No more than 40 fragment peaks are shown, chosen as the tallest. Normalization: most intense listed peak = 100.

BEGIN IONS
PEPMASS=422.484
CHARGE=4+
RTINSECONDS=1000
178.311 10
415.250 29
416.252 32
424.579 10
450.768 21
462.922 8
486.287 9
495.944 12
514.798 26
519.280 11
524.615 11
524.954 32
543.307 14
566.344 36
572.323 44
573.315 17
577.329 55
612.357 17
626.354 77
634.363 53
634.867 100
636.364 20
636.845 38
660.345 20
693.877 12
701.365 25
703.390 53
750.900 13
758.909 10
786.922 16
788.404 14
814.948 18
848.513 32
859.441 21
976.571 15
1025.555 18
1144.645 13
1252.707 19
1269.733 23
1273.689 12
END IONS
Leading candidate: VAVEERKAAGSRDVSL (confidence 0.99)
Mods: none
Formula: C70H123N23O25
Theoretical neutral mass: 1685.9060 Da
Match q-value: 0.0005
From protein: Polymeric immunoglobulin receptor (PIGR, P01833)
Position in protein: 560-575
Species: Homo sapiens
Order not fixed by the main ion series: R6-K7
Identified fragments: 758.909 [y14++], 573.315 [z5], 660.345 [z6], 788.404 [z8], 859.441 [z9], 572.323 [z11++], 636.845 [z12++], 701.365 [z13++], 750.900 [z14++], 524.615 [z15+++], 519.280 [b15+++], 416.252 [c4], 415.250 [c7++], 450.768 [c8++], 486.287 [c9++], 514.798 [c10++], 636.364 [c12++], 424.579 [c12+++], 693.877 [c13++], 462.922 [c13+++], 495.944 [c14+++], 786.922 [c15++], 524.954 [c15+++], 1144.645 [z11+H], 1273.689 [z12+H]

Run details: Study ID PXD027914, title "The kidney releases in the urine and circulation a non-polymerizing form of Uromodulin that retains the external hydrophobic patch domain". Species: Homo sapiens. The sample: method: Orbitrap Fusion Lumos, chymotrypsin digest, EThcD. The protein sample was treated with chymotrypsin for digestion. Fragmentation was carried out by EThcD.